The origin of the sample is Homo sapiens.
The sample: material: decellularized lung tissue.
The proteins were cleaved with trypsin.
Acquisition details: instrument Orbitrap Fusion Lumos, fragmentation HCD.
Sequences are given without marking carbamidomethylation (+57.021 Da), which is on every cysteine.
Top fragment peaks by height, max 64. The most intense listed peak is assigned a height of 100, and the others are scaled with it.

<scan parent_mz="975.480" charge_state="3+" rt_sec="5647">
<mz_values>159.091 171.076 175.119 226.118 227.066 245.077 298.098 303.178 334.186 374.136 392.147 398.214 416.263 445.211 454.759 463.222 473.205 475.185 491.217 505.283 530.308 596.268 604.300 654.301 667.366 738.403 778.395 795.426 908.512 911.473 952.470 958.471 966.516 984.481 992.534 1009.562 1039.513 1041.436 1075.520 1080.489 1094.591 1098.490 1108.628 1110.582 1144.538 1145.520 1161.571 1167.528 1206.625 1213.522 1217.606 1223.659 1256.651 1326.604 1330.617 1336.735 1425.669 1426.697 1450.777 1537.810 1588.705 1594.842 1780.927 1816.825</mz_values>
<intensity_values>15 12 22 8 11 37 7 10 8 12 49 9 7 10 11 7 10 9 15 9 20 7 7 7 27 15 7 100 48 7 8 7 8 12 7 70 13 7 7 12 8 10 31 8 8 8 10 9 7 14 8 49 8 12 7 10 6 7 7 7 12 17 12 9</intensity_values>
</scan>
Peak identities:
- Imm-W, 159.09
- y1, 175.12
- b2-H2O, 227.07
- b2, 245.08
- HC internal, 298.10
- y2, 303.18
- y5^2, 334.19
- b3-H2O, 374.14
- b3, 392.15
- y7^2, 398.21
- y3, 416.26
- y8^2, 454.76
- a4, 463.22
- b4-H2O, 473.21
- b4, 491.22
- y9^2, 505.28
- y4, 530.31
- b5, 604.30
- y5, 667.37
- y6, 738.40
- y7-NH3, 778.40
- y7, 795.43
- y8, 908.51
- b9, 984.48
- y9-NH3, 992.53
- y9, 1009.56
- y18^2, 1039.51
- y10, 1108.63
- y11-NH3, 1206.63
- y22^2, 1217.61
- y11, 1223.66
- y12, 1336.74
- y13, 1450.78
- y14, 1537.81
- b14, 1588.71
- y15, 1594.84
- y16, 1780.93
- b16, 1816.83
Proposed peptides:
1) EDFVLTAAHCWGSNIN(+0.98)VTLGAHNIQR: 0.99
Modified residues: deamidation on N16; Molecular formula: C127H194N38O40S; From protein: Cathepsin G (CTSG, P08311); Residues: 56-81; Protein's organism: Homo sapiens; Order taken from the database: E1-D2, T6-A8